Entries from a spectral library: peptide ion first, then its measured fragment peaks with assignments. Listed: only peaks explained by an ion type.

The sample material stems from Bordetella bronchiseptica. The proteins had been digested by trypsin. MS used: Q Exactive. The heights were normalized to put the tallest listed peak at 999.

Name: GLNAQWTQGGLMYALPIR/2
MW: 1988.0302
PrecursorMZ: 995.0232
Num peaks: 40
101.072 164 imm Q
136.076 105 imm Y
143.118 384 a2
158.093 201 y1-NH3
159.092 161 imm W
171.113 400 b2
175.119 518 y1
183.149 90 internal-LP-CO
186.088 314 internal-NA
200.103 146 internal-AQ
211.144 87 internal-LP
228.134 94 internal-LN
285.156 678 b3
314.146 221 internal-NAQ
328.198 188 a4
339.166 62 b4-NH3
356.193 440 b4
368.230 194 y3-NH3
385.256 999 y3
398.182 61 internal-QWT-H2O
416.193 62 internal-QWT
467.226 194 b5-NH3
484.253 104 b5
498.340 290 y4
569.378 243 y5
653.307 120 b6-NH3
670.333 100 b6
732.443 256 y6
754.354 63 b7-NH3
863.484 234 y7
976.561 77 y8
1033.589 184 y9
1090.608 681 y10
1201.645 101 y11-NH3
1218.669 480 y11
1319.716 864 y12
1488.773 65 y13-NH3
1505.793 681 y13
1616.840 60 y14-NH3
1633.862 122 y14
Estimated confidence: 0.99

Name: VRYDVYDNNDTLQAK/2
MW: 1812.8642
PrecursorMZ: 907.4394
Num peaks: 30
101.072 409 imm Q
129.103 999 y1-H2O
130.086 364 y1-NH3
136.076 344 imm Y
147.113 707 y1
187.144 133 internal-TL-CO
200.140 168 y2-H2O
201.123 104 y2-NH3
215.138 211 internal-TL
217.081 101 internal-DT
218.150 630 y2
239.150 332 b2-NH3
242.150 169 internal-LQ
256.176 115 b2
328.197 323 y3-H2O
329.182 511 y3-NH3
343.200 154 internal-TLQ
346.207 260 y3
459.296 185 y4
534.268 508 b4
560.338 173 y5
633.335 250 b5
796.398 247 b6
911.424 612 b7
1254.535 522 b10
1338.565 167 b11-NH3
1355.595 124 b11
1468.663 239 b12
1596.719 159 b13
1597.732 202 b13 iso1
Estimated confidence: 0.99

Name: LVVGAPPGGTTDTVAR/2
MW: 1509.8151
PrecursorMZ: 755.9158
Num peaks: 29
129.103 236 internal-VG-CO
143.118 59 internal-VA-CO
155.081 79 internal-PG
157.098 135 internal-VG
159.077 76 internal-GT
171.113 52 internal-VA
173.129 148 internal-TV-CO
175.120 322 y1
183.112 50 internal-TV-H2O
185.165 458 a2
201.124 81 internal-TV
213.160 403 b2
228.134 232 internal-VGA
246.155 45 y2
256.166 67 internal-VVG
327.202 75 internal-VVGA
369.249 99 b4
446.272 243 y4
487.750 100 y10++
536.275 511 y11++
662.348 50 y6
820.410 49 y8
877.439 258 y9
974.489 391 y10
1053.534 90 y11-H2O
1071.544 999 y11
1142.584 47 y12
1199.609 192 y13
1298.658 66 y14
Estimated confidence: 0.99

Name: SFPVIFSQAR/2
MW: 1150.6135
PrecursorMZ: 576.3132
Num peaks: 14
120.081 825 imm F
158.091 49 y1-NH3
169.133 999 internal-PV-CO
175.119 229 y1
197.128 795 internal-PV
207.113 677 a2
235.108 156 b2
310.213 66 internal-PVI
332.159 48 b3
461.247 168 y4
608.316 436 y5
721.399 790 y6
820.467 246 y7
917.513 310 y8
Estimated confidence: 0.99

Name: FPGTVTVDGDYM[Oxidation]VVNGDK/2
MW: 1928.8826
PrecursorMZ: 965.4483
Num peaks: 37
120.081 999 imm F
129.102 798 y1-H2O
130.086 308 y1-NH3
136.075 740 imm Y
147.113 546 y1
155.081 446 internal-PG
173.128 334 internal-TV-CO
201.123 372 internal-TV
217.133 360 a2
238.117 724 internal-PGT-H2O
245.129 441 b2
256.129 727 internal-PGT
262.140 258 y2
302.149 285 b3
319.162 496 y3
355.197 384 internal-PGTV
385.187 505 b4-H2O
403.196 467 b4
433.203 924 y4
474.272 293 a5
484.254 369 b5-H2O
502.270 193 b5
532.270 563 y5
585.308 224 b6-H2O
631.333 169 y6
702.382 187 b7
714.378 180 y7-CH4SO
778.372 170 y7
877.441 217 y8-CH4SO
1049.487 164 y10-CH4SO
1113.476 241 y10
1164.512 301 y11-CH4SO
1228.505 287 y11
1263.573 227 y12-CH4SO
1364.626 475 y13-CH4SO
1428.618 516 y13
1527.688 185 y14
Estimated confidence: 0.99